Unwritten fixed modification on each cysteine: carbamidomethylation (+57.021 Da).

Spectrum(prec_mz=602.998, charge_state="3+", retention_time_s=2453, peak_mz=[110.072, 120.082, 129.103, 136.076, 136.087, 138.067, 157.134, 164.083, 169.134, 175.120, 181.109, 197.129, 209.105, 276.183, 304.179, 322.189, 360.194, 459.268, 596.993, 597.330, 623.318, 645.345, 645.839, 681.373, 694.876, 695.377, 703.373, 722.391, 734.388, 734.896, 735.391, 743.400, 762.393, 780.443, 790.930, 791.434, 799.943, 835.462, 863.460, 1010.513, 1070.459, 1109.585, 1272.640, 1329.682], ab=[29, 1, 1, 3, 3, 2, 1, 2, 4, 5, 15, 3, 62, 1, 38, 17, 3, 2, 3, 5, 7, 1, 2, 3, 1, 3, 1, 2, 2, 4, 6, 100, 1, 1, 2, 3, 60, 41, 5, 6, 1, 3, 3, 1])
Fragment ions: y1+ (175.120); y5+ (623.318); y10++ (645.345); y11++ (694.876); y12++ (743.400); y13++ (799.943); y14++ (835.462); b2+ (209.105); b3+ (322.189); b6+ (681.373); b7+ (780.443); y6-NH3+ (762.393); y8-NH3+ (1010.513); y9-NH3+ (1109.585); y10-NH3+ (1272.640); y12-H2O++ (734.388); y13-NH3++ (791.434); b3-H2O+ (304.179); a2+ (181.109); p-H2O+++ (596.993); int. PV-CO (169.134); int. PV (197.129); int. PVY (360.194); imm. H (110.072); imm. F (120.082); imm. Y (136.076); p-H2O+++ isotope (597.330)
Candidate: HALPVYVFTRPTYSR
Match confidence: firm, 99%
PTMs: none; Molecular formula: C85H127N23O21; Bonds covered: 9 of 14; Protein match: Hyaluronidase-2 (HYAL2, Q12891); Position in protein: 286-300; Organism: Homo sapiens; Order not shown by the fragments: F8-R10, P11-S14

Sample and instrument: This sample is of Homo sapiens origin. The fragmentation method was HCD.